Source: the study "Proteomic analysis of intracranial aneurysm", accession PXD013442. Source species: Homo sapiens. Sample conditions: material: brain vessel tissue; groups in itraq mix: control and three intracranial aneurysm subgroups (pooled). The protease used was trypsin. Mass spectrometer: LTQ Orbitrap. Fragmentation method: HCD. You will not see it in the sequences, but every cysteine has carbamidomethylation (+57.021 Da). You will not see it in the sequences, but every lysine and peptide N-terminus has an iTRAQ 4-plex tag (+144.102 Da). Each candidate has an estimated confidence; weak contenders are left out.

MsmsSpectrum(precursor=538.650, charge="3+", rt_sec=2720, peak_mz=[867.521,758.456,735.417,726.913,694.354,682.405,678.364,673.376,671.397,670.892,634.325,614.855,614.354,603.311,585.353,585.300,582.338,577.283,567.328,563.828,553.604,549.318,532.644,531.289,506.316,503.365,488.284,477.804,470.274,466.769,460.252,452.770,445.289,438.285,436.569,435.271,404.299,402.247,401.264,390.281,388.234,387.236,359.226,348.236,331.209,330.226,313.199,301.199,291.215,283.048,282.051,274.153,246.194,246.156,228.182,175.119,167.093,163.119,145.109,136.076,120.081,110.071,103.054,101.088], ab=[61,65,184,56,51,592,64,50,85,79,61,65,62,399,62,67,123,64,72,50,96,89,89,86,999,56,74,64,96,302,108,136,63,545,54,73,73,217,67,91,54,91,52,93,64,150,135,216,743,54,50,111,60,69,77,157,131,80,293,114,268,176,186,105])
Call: EITN(+0.98)GKPFFK (90%)
Modified residues: deamidation on N4; Formula: C68[13C]9H120N15[15N]3O19; Theoretical neutral mass: 1612.9190 Da; Explained intensity: 58%; Organism: Homo sapiens; Observed mass: 1612.928 Da
Peak assignments: 291.215 y1, 438.285 y2, 585.353 y3, 682.405 y4, 477.804 y5^2, 506.316 y6^2, 563.828 y7^2, 614.354 y8^2, 670.892 y9^2, 274.153 b1, 387.236 b2, 488.284 b3, 603.311 b4, 466.769 b6^2, 470.274 b3-H2O, 585.300 b4-H2O, 246.156 a1, 532.644 parent-H2O^3, 330.226 internal-GK, 120.081 imm(F), 145.109 whole tag, 614.855 y8^2 M+1, 671.397 y9^2 M+1